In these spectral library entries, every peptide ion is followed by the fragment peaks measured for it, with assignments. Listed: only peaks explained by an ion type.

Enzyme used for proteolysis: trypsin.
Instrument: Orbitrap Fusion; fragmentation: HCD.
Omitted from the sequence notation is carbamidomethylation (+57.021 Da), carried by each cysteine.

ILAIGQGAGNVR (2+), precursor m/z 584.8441
175.118 23 y1
199.179 54 a2
227.174 66 b2
298.211 63 b3
445.250 8 y4
573.307 34 y6
701.366 15 y7
741.360 7 y8-NH3
758.387 100 y8
763.443 15 b9-H2O
871.471 30 y9
942.507 55 y10
Probability correct: 0.99